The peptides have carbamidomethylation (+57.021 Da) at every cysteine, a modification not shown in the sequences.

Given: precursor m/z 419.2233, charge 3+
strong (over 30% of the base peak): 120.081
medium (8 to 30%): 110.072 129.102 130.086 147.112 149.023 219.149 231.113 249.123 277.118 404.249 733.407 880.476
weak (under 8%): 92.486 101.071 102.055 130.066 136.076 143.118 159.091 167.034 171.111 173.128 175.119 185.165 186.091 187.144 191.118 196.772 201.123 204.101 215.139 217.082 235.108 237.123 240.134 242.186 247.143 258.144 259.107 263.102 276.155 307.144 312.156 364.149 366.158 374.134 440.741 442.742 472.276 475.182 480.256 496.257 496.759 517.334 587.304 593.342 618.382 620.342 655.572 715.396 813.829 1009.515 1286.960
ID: VFEFDTIKEK
Reliability: 0.99
Calculated monoisotopic mass: 1254.6496 Da
Error: -1.2 ppm
Backbone bonds with an ion: 8 of 9
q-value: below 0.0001
Observed mass: 1254.648 Da
Ions assigned:
- 120.081: F immonium
- 249.123: internal FE-CO
- 219.149: a2
- 129.102: y1-H2O
- 277.118: internal FE
- 880.476: y7
- 130.086: y1-NH3
- 404.249: y3
- 733.407: y6
- 147.112: y1
- 618.382: y5
- 276.155: y2
- 102.055: E immonium
- 258.144: y2-H2O
- 517.334: y4
- 259.107: internal FE-H2O
- 215.139: internal TI
- 263.102: internal FD
- 496.759: y8-H2O++ 13C
- 496.257: y8-H2O++
- 242.186: internal IK
- 1009.515: y8
- 130.066: y2-NH3++
- 440.741: y7++
- 235.108: internal FD-CO
- 187.144: internal TI-CO
- 364.149: internal FDT
- 715.396: y6-H2O
- 247.143: b2
- 472.276: internal TIKE
- 217.082: internal DT

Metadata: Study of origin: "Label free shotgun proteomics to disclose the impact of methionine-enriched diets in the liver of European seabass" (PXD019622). Sample from Dicentrarchus labrax. Experimental condition: material: liver; time: 85 days of feeding. Proteolytic enzyme: trypsin. The experiment used Q Exactive as its mass spectrometer.